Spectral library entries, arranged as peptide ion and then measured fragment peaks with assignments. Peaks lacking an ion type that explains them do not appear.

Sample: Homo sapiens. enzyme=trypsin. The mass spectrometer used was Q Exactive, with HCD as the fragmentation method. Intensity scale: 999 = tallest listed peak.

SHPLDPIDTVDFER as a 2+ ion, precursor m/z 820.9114
-----
120.082/213 <Imm-F>
175.121/164 <y1>
197.106/107 <a2>
225.101/999 <b2>
322.152/48 <b3>
326.176/261 <int(PLD)>
435.234/48 <b4>
451.237/110 <y3>
546.279/51 <y9++>
550.269/124 <b5>
708.867/190 <y12++>
766.381/137 <y6>
812.401/90 <parent-NH3++>
881.404/97 <y7>
1091.550/689 <y9>
1172.567/47 <b11-H2O>
1206.582/202 <y10>
1319.646/94 <y11>
1416.703/634 <y12>
-----
Conf.: high

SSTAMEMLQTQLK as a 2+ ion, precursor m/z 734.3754
-----
101.072/416 <Imm-Q>
102.056/367 <Imm-E>
104.054/294 <Imm-M>
129.104/747 <y1-H2O>
130.088/451 <y1-NH3>
147.114/759 <y1>
258.107/598 <b3-H2O>
260.200/300 <y2>
276.127/211 <b3>
329.151/489 <b4-H2O>
347.162/323 <b4>
489.311/422 <y4>
561.295/237 <y9++>
617.359/347 <y5>
725.362/255 <parent-H2O++>
730.439/607 <y6>
861.503/749 <y7>
990.546/999 <y8>
1121.569/798 <y9>
1192.607/348 <y10>
-----
Conf.: high

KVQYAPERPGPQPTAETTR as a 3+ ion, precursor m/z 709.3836
-----
155.084/50 <int(PG)>
169.100/49 <int(AP)>
175.121/171 <y1>
228.176/71 <b2>
276.171/46 <y2>
292.133/74 <int(QY)>
338.220/78 <b3-H2O>
339.209/72 <b3-NH3>
356.237/64 <b3>
363.171/68 <int(QYA)>
377.222/72 <y3>
577.807/44 <y11++>
590.322/112 <b5>
655.849/52 <y12++>
678.336/47 <y6>
703.705/164 <parent-NH3+++>
760.390/69 <y14-NH3++>
768.905/788 <y14++>
775.402/109 <y7>
804.421/521 <y15++>
885.949/813 <y16++>
940.977/87 <y17-H2O++>
941.460/248 <y17-NH3++>
949.977/999 <y17++>
999.510/580 <y18++>
1154.586/97 <y11>
-----
Conf.: high

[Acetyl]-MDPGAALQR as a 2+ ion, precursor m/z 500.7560
-----
70.066/489 <Imm-P>
84.046/122 <Imm-Q-NH3>
86.098/999 <Imm-L/I>
88.040/64 <Imm-D>
101.073/159 <Imm-Q>
104.054/51 <Imm-M>
146.065/95 <a1>
158.095/32 <y1-NH3>
174.061/124 <b1>
175.121/349 <y1>
356.714/316 <y7++>
416.269/35 <y3>
487.306/96 <y4>
491.745/36 <parent-H2O++>
558.340/59 <y5>
615.367/152 <y6>
712.420/174 <y7>
-----
Conf.: high